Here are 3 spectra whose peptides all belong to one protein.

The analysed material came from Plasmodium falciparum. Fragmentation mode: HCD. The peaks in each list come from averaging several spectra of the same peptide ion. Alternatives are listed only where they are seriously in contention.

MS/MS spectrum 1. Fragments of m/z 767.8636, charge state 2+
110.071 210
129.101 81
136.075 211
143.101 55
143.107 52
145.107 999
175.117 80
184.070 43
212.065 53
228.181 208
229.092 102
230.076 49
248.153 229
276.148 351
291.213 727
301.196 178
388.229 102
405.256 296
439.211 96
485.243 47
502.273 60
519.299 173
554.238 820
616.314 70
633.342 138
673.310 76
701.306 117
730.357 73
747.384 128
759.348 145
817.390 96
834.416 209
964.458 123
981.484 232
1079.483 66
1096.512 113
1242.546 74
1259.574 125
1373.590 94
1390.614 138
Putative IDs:
- (itraq4)-MYDFSNNNNK(itraq4), 99%
Explained peaks:
136.075  Imm-Y
145.107  tag ion
229.092  NN internal
248.153  a1
276.148  b1
291.213  y1
388.229  y2-NH3
405.256  y2
439.211  b2
502.273  y3-NH3
519.299  y3
554.238  b3
616.314  y4-NH3
633.342  y4
673.310  a4
701.306  b4
730.357  y5-NH3
747.384  y5
759.348  precursor-NH3++
817.390  y6-NH3
834.416  y6
964.458  y7-NH3
981.484  y7
1079.483  y8-NH3
1096.512  y8
1242.546  y9-NH3
1259.574  y9

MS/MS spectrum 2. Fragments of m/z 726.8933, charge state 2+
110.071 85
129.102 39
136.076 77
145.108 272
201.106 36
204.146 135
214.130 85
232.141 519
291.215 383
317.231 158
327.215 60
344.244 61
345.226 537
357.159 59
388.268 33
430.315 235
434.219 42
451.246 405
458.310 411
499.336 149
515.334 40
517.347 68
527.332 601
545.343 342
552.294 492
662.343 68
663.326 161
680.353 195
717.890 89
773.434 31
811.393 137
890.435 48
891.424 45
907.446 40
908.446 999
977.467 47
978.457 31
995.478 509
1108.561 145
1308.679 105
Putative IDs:
- (itraq4)-SILSPMQTC(cam)K(itraq4), 99%
Explained peaks:
145.108  tag ion
204.146  a1
232.141  b1
291.215  y1
317.231  a2
327.215  b2-H2O
345.226  b2
357.159  PMQ internal
430.315  a3
434.219  y2-NH3
451.246  y2
458.310  b3
517.347  a4
527.332  b4-H2O
545.343  b4
552.294  y3
662.343  y4-H2O
663.326  y4-NH3
680.353  y4
717.890  precursor-H2O++
773.434  b6
811.393  y5
890.435  y6-H2O
891.424  y6-NH3
908.446  y6
977.467  y7-H2O
978.457  y7-NH3
995.478  y7
1108.561  y8

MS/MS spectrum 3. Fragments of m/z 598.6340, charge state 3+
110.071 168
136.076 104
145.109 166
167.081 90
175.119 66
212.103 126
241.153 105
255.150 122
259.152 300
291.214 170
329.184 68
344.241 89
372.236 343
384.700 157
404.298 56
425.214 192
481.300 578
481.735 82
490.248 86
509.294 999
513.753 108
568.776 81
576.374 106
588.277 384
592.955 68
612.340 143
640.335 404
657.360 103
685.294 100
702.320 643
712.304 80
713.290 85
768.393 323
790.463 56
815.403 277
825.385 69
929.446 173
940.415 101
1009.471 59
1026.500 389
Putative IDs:
- (itraq4)-NIHMQPNINYSYR, 99%
Explained peaks:
110.071  Imm-H
136.076  Imm-Y
145.109  tag ion
175.119  y1
212.103  PN internal
255.150  b3++
259.152  b1
344.241  a2
372.236  b2
384.700  b5++
425.214  y3
481.300  a3
481.735  b7-NH3++
490.248  b7++
509.294  b3
513.753  y8++
568.776  y9-H2O++
588.277  y4
592.955  precursor-NH3+++
612.340  a4
640.335  b4
685.294  y5-NH3
702.320  y5
768.393  b5
815.403  y6
929.446  y7
1009.471  y8-NH3
1026.500  y8

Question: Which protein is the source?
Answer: Phospholipid scramblase (PLSCR, Q8IJH8).

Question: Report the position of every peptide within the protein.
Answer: NIHMQPNINYSYR (5-17), SILSPMQTCK (47-56), MYDFSNNNNK (151-160).

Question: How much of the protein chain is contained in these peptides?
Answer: The covered part amounts to 33 of 275 residues (12%).